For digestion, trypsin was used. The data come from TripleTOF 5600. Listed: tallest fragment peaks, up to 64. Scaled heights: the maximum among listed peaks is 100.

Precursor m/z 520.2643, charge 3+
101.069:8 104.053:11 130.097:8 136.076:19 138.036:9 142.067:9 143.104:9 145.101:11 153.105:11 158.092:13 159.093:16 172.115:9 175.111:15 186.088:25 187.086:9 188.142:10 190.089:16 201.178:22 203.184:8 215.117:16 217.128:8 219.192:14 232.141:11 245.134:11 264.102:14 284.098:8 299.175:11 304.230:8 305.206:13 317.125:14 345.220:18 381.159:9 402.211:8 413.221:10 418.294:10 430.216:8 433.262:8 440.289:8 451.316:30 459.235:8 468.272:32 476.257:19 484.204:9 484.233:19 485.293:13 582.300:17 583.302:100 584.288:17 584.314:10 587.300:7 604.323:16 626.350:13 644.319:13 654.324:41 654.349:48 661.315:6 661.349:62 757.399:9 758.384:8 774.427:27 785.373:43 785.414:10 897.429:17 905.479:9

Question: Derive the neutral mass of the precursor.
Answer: 1557.771 Da, obtained as 3 × (m/z − 1.00728).

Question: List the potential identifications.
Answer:
1. (+304.21)-YDAMLGQMLGR (confidence 0.99)

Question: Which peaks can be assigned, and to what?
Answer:
583.30	b2
661.35	y6
654.35	b3
785.37	b4
468.27	b1
774.43	y7
186.09	int. GQ
476.26	y4
136.08	Imm-Y
345.22	y3
604.32	y5
215.12	y2-NH3
317.13	int. GQM
626.35	a3
158.09	y1-NH3
644.32	y6-NH3
104.05	Imm-M
232.14	y2
299.18	int. LGQ
245.13	int. ML
584.31	b2 iso1
757.40	y7-NH3
905.48	y8
101.07	Imm-Q
440.29	a1
459.24	y4-NH3
430.22	int. MLGQ
587.30	y5-NH3

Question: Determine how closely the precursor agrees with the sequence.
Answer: The expected m/z is 520.2723, making the error -15.3 ppm.

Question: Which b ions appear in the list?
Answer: b1, b2, b3 and b4.

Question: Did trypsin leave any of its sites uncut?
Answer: Zero.